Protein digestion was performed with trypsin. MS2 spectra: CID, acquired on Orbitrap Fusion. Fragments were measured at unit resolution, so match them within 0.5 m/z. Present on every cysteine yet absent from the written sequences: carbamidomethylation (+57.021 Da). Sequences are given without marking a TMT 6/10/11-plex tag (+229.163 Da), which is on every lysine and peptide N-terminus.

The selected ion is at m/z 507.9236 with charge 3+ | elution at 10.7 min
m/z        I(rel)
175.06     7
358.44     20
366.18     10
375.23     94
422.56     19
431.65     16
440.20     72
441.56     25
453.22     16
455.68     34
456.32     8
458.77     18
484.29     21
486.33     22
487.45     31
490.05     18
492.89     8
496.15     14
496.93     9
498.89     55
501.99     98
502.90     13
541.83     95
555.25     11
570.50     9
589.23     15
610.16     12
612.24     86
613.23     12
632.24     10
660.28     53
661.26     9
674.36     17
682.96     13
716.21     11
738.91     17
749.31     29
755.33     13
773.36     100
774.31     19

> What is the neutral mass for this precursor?
Neutral mass = 3 × (m/z − 1.00728) = 1520.749 Da.

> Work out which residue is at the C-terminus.
The residue is arginine (R).

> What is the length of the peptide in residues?
12 amino acid residues.

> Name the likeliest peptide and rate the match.
MGNGALHGDHQR (confident, 99%)

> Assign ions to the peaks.
175.06 -> y1, 366.18 -> y6-H2O++, 375.23 -> y6++, 431.65 -> y7++, 440.20 -> y3, 455.68 -> b7++, 484.29 -> b8++, 501.99 -> precursor-H2O+++, 541.83 -> b9++, 555.25 -> y4, 589.23 -> b4, 610.16 -> b10++, 612.24 -> y5, 613.23 -> y5 isotope, 660.28 -> b5, 661.26 -> b5 isotope, 674.36 -> b11++, 749.31 -> y6, 755.33 -> b6-H2O, 773.36 -> b6, 774.31 -> b6 isotope

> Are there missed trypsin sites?
No.